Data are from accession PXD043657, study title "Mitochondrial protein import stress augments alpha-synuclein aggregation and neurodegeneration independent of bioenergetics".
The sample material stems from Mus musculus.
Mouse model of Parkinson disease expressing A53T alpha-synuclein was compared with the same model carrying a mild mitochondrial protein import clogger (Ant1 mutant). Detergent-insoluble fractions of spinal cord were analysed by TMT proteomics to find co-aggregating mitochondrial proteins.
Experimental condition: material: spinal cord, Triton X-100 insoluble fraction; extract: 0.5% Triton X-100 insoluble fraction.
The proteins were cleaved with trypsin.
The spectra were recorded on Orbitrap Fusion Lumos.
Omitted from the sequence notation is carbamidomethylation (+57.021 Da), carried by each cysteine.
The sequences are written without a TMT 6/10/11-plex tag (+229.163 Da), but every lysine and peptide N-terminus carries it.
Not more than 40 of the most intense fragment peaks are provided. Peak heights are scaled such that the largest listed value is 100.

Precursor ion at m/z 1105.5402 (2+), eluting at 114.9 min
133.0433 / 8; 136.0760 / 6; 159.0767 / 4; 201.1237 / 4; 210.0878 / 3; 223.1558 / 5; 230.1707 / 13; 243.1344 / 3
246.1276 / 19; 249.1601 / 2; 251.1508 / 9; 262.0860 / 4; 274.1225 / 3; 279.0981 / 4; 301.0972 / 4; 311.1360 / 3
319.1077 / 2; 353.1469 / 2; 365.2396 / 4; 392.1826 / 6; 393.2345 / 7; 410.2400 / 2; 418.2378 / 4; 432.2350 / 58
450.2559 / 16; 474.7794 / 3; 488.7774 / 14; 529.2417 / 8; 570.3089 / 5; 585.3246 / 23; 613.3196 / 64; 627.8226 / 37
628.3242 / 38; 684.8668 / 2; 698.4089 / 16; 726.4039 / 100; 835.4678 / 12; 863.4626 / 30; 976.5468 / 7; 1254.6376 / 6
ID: YGYIHLYDLETGTCIY (fairly confident)
Modifications: only the fixed ones
Elemental formula: C100[13C]4H149N20[15N]O30S
Monoisotopic mass: 2209.0604 Da
Error: +2.4 ppm
Bonds covered: 7 of 15
Measured neutral mass: 2209.066 Da
Stretches of unproven order: Y7-D8, L9-Y16
Peak labels:
726.40	b4
613.32	b3
628.32	b8 2+ isotope
627.82	b8 2+
863.46	b5
585.32	a3
246.13	int(CI-CO)
698.41	a4
450.26	b2
230.17	whole tag
835.47	a5
251.15	int(IH)
133.04	imm(C(cam))
529.24	int(HLYD)
393.23	b1
976.55	b6
392.18	int(LYD)
1254.64	b8
136.08	imm(Y)
223.16	int(IH-CO)
301.10	int(GTC-H2O)
279.10	int(YD)
159.08	int(TG)
365.24	a1
262.09	int(TC)
274.12	int(CI)
243.13	int(LE)
319.11	int(GTC)